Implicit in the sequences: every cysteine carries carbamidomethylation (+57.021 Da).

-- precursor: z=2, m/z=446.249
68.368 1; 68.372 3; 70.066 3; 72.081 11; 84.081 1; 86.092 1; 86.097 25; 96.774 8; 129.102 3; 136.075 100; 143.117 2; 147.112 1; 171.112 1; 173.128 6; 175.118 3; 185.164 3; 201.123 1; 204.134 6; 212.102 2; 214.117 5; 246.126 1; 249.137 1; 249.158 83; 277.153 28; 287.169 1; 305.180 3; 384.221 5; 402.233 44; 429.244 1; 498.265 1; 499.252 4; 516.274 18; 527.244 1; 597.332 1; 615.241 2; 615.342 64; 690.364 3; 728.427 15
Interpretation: YLVNPTGK
Assignment confidence: near certain, 99%
Mods: none
Formula: C41H66N10O12
Share of listed intensity explained: 91%
Bond coverage: 7 of 7
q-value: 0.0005
Measured neutral mass: 890.483 Da
Assignments: 70.07 [immonium P], 72.08 [immonium V], 84.08 [immonium K-NH3], 86.10 [immonium L/I], 129.10 [y1-H2O], 136.08 [immonium Y], 147.11 [y1], 204.13 [y2], 212.10 [int NP], 214.12 [int VN], 249.16 [a2], 277.15 [b2], 287.17 [y3-H2O], 305.18 [y3], 384.22 [y4-H2O], 402.23 [y4], 498.27 [y5-H2O], 499.25 [y5-NH3], 516.27 [y5], 597.33 [y6-H2O], 615.34 [y6], 728.43 [y7]

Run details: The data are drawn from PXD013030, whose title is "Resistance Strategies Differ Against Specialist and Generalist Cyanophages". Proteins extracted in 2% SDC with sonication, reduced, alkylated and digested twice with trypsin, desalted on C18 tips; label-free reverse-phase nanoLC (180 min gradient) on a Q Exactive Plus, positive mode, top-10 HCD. Sample conditions: organism: Synechococcus; treatment: cyanophage infection. The peptides result from digestion with trypsin. Acquired with HCD fragmentation.